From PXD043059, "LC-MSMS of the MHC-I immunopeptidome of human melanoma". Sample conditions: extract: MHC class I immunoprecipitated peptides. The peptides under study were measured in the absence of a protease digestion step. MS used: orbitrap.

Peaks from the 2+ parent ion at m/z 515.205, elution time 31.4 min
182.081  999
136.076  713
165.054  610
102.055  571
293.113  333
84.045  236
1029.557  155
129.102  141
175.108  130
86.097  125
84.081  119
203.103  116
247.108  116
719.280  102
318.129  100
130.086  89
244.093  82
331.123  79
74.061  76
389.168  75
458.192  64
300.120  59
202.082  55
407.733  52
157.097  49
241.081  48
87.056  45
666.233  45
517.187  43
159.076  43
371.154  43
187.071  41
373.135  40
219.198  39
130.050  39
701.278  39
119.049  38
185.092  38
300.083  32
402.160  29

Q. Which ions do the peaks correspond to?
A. 74.061 a1, 84.045 imm(E-H2O), 87.056 imm(N), 102.055 imm(E), 136.076 imm(Y), 159.076 int(AS), 175.108 a2, 182.081 y1, 185.092 b2-H2O, 187.071 int(DA), 202.082 int(SN), 203.103 b2, 244.093 int(NE), 293.113 y2-H2O, 300.120 b3-H2O, 318.129 b3, 331.123 int(SNE), 371.154 b4-H2O, 373.135 int(NEE), 389.168 b4, 402.160 int(ASNE), 458.192 b5-H2O, 701.278 b7-H2O, 719.280 b7

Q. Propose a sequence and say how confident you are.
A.
* TTDASNEEY, 99%

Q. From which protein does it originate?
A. Integrin beta-1-binding protein 1 (ITGB1BP1, O14713), residues 159 to 167.

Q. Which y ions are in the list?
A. y1.

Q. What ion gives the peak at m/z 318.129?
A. m/z: 318.129 | Ion: b3 | Description: the first 3 residues (TTD), charge 1+

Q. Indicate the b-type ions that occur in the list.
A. b2, b3, b4 and b7.